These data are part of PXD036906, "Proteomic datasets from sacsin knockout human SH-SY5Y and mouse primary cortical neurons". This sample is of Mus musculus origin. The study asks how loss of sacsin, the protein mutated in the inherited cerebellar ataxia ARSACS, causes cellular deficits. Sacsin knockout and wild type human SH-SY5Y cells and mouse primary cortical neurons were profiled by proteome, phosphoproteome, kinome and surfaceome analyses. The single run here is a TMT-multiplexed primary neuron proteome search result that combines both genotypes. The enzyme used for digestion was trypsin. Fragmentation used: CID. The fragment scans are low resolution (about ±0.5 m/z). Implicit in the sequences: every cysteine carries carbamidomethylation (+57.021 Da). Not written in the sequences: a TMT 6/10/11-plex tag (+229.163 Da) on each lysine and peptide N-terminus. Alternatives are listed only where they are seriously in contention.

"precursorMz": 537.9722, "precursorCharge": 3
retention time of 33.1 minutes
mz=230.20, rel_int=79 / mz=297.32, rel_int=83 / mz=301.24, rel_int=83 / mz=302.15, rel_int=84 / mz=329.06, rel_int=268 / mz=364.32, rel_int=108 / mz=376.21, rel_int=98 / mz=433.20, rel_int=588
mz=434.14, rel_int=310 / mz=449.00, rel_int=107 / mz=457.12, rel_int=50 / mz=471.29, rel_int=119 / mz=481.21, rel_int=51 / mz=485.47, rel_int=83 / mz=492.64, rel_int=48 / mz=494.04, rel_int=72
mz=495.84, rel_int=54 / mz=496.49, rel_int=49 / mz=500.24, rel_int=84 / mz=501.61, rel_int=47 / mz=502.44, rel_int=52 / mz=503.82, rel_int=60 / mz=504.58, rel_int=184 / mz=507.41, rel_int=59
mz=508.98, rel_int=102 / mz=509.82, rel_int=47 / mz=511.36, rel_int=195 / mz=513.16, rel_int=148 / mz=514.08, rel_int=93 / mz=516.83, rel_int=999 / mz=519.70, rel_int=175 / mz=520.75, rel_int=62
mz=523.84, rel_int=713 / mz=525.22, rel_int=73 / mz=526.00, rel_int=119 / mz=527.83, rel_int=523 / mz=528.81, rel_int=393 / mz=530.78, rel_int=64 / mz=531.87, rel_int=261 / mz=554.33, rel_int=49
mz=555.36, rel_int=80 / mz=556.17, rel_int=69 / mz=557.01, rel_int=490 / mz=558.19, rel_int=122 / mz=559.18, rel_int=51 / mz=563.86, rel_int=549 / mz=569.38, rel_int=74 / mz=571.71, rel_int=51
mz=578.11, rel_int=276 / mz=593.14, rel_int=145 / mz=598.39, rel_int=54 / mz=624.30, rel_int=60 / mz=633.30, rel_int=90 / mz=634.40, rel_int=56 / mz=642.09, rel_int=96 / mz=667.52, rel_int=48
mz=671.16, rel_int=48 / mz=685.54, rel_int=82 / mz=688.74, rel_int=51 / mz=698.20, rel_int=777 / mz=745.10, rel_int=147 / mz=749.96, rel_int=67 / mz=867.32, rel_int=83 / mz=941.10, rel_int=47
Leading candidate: QQTSAPVLTQPGR, 95%
Modified residues: only the fixed ones; Error: +0.3 ppm; Explained intensity: 23%; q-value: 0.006; From protein: Rho GTPase-activating protein 21 (Arhgap21, Q6DFV3); Location: 226-238; Measured neutral mass: 1610.895 Da
Ion assignments:
329.06	y3 +PGR
457.12	y4 +Q
671.16	y6 +LT
867.32	y8 +PV
513.16	y10(2+) +SA
563.86	y11(2+) +T
471.29	b7(2+)
527.83	b8(2+) +L
578.11	b9(2+) +T
633.30	b10-18(2+)
531.87	prec-18(3+)